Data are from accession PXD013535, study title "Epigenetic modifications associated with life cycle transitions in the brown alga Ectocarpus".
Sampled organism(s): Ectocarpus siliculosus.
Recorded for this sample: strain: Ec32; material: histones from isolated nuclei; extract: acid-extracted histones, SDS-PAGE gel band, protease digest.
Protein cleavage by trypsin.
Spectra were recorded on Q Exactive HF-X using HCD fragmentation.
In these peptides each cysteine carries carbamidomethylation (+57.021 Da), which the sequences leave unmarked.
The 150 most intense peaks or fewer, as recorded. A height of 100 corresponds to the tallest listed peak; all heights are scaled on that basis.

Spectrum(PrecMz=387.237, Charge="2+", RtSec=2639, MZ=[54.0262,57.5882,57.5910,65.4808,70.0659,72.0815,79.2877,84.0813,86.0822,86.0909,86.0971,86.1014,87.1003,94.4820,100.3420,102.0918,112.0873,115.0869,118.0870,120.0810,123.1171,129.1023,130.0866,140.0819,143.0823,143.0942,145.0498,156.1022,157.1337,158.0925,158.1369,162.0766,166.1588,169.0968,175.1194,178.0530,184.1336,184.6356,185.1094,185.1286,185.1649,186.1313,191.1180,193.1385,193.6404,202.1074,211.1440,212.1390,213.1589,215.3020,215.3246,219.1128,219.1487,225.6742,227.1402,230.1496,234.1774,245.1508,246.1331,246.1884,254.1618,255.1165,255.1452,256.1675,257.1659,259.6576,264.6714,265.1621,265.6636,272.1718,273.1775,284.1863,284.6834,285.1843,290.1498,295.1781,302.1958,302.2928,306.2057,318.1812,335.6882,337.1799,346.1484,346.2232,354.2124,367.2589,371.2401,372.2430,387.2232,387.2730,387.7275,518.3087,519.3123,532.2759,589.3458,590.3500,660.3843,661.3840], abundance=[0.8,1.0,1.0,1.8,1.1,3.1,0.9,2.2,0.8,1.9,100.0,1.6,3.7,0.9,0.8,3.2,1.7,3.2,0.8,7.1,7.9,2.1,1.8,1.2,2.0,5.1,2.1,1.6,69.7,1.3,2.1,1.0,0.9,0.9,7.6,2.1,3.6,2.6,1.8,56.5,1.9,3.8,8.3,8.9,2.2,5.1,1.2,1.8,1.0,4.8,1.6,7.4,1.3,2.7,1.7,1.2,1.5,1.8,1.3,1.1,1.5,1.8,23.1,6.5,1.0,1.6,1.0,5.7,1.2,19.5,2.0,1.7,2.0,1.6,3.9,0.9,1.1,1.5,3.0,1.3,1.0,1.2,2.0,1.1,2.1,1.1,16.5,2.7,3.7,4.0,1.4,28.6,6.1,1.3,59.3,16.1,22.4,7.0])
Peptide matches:
1. LAAFVPR (prob. 99%)
Modifications: none
Molecular formula: C37H60N10O8
Calculated mass: 772.4596 Da
Bonds covered: 6 of 6
Protein: Ribosomal protein S23, component of cytosolic 80S ribosome and 40S small subunit (Esi_0274_0035, D7FUM9)
Location: 144-150
Observed mass: 772.459 Da
Order not fixed by the main ion series: none
Marked peaks: 86.0971 = immonium L/I | 157.1337 = a2 | 589.3458 = y5 | 185.1286 = b2 | 518.3087 = y4 | 255.1452 = y2-17 | 660.3843 = y6 | 272.1718 = y2 | 371.2401 = y3 | 590.3500 = y5 M+1 | 191.1180 = internal-AF-28 | 175.1194 = y1 | 219.1128 = internal-AF | 120.0810 = immonium F | 661.3840 = y6 M+1 | 256.1675 = b3 | 519.3123 = y4 M+1 | 290.1498 = internal-AAF | 186.1313 = b2 M+1 | 87.1003 = immonium L/I M+1 | 115.0869 = internal-AA-28 | 72.0815 = immonium V | 372.2430 = y3 M+1 | 354.2124 = y3-17 | 158.1369 = a2 M+1 | 273.1775 = y2 M+1 | 143.0823 = internal-AA | 112.0873 = immonium R-17 | 259.6576 = y4(2+) | 254.1618 = y2-18 | 158.0925 = y1-17 | 318.1812 = internal-AFV | 70.0659 = immonium P | 295.1781 = y5(2+)